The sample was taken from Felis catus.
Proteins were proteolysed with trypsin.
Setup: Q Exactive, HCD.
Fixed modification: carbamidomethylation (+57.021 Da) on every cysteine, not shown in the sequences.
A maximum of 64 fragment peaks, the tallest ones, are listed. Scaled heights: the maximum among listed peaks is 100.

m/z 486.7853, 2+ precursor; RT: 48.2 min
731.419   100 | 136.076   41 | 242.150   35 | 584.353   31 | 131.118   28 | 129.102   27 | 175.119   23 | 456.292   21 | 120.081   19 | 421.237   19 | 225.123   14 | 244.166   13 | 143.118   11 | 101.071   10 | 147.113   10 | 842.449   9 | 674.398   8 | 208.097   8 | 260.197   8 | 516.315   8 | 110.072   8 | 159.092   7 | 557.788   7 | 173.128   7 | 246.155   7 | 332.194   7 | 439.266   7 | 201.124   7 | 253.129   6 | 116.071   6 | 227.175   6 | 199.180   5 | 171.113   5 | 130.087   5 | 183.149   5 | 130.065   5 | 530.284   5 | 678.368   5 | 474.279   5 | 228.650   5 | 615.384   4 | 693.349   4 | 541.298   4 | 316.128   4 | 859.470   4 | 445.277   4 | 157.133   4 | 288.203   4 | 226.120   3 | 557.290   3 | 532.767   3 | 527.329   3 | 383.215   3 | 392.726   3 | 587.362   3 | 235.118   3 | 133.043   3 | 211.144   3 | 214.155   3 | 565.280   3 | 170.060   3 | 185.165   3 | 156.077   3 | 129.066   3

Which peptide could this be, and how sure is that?
1. IQFGAPLAR - very strong

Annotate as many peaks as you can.
101.071 → imm. Q
120.081 → imm. F
129.066 → int. GA
175.119 → y_1
183.149 → int. PL-CO
211.144 → int. PL
214.155 → a_2
225.123 → b_2-NH3
226.120 → int. GAP
228.650 → y_4++
242.150 → b_2
246.155 → y_2
439.266 → y_4-NH3
456.292 → y_4
527.329 → y_5
584.353 → y_6
731.419 → y_7
842.449 → y_8-NH3
859.470 → y_8

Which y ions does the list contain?
y1, y2, y4, y5, y6, y7 and y8.

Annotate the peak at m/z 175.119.
m/z 175.119 corresponds to y_1, i.e. the last residue (R), charge 1+.